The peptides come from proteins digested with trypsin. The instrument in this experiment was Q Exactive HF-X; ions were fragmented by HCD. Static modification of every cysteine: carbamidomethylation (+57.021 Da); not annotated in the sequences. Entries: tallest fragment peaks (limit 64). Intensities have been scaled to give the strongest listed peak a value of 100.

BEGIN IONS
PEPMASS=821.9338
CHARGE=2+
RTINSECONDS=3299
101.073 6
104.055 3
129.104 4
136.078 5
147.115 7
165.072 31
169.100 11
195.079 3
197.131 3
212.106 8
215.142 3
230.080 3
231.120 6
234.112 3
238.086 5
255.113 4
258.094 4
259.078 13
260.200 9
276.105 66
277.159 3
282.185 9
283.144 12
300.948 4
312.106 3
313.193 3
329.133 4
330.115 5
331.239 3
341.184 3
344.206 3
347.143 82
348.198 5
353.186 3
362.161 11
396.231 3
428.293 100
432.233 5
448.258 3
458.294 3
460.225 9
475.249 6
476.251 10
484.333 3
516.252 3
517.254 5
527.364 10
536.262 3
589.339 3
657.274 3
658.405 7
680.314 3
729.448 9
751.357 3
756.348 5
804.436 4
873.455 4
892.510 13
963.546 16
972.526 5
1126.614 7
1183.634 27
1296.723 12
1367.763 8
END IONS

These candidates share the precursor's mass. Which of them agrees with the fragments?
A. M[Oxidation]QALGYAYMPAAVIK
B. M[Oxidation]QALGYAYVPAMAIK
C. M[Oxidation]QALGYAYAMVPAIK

Best fit: C

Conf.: high, 99%
Assignments:
- 428.293: y4
- 347.143: b3
- 276.105: b2
- 1183.634: y11
- 963.546: y9
- 259.078: b2-17
- 892.510: y8
- 283.144: b3-64
- 1296.723: y12
- 169.100: int(PA)
- 527.364: y5
- 282.185: int(PAI)
- 460.225: b4
- 729.448: y7
- 260.200: y2
- 1367.763: y13
- 212.106: b2-64
- 1126.614: y10
- 658.405: y6
- 147.115: y1
- 231.120: int(MV)
- 101.073: Q immonium
- 136.078: Y immonium
- 517.254: b5
- 432.233: a4
- 330.115: b3-17
- 329.133: b3-18
- 129.104: y1-18
- 258.094: b2-18
- 197.131: int(VP)
- 313.193: int(QAL)
- 331.239: y3
- 396.231: b4-64
- 680.314: b6
- 104.055: M immonium
- 751.357: b7